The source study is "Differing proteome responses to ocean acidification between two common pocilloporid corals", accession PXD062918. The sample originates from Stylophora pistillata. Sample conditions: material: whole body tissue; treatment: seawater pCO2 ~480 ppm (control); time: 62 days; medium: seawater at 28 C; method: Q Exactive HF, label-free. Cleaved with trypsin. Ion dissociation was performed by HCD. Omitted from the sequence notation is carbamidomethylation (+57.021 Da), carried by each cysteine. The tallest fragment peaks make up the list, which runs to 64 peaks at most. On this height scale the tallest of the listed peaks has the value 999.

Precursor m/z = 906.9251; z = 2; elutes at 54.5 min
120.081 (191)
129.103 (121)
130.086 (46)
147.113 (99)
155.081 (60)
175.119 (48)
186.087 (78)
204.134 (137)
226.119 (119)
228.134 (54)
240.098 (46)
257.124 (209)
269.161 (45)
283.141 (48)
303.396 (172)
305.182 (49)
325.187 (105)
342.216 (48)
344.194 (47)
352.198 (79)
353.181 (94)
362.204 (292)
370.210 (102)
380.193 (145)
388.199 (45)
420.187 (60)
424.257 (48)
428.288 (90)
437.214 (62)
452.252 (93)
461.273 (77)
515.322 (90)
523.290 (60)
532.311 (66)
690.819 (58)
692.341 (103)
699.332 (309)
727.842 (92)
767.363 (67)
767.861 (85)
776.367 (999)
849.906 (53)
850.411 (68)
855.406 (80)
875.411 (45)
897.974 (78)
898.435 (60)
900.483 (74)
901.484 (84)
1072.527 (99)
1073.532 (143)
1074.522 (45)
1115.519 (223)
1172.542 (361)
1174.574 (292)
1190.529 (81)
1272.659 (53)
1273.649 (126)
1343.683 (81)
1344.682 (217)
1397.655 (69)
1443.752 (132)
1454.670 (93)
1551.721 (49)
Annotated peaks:
y1+ +K 147.113
y2+ +G 204.134
y3+ +T 305.182
y4+ +G 362.204
y5+ +V 461.273
y6+ +A 532.311
y7+ +C 692.341
y8+ +Y 855.406
y10+ +PY 1115.519
y11+ +G 1172.542
y13+ +PQ 1397.655
y13++ 699.332
y14+ +G 1454.670
y14++ 727.842
y15+ +P 1551.721
y15++ 776.367
y16++ +F 849.906
y1-H2O+ 129.103
y1-NH3+ 130.086
y4-H2O+ 344.194
y13-NH3++ 690.819
y15-H2O++ 767.363
y15-NH3++ 767.861
internal PG 155.081
internal QG 186.087
internal PQ 226.119
internal AVG 228.134
internal GPQ 283.141
internal PGPQ 380.193
internal PGPQG 437.214
F immonium 120.081
y16++ iso1 850.411
ID: GGFPGPQGPYYCAVGTGK
P(correct): 0.99
Close rivals: nothing close
Mods: only the fixed ones | Calculated mass: 1811.8301 Da | Source protein: Glutamine synthetase (Glul, A0A2B4SH24) | Organism: Stylophora pistillata | Neutral mass: 1811.836 Da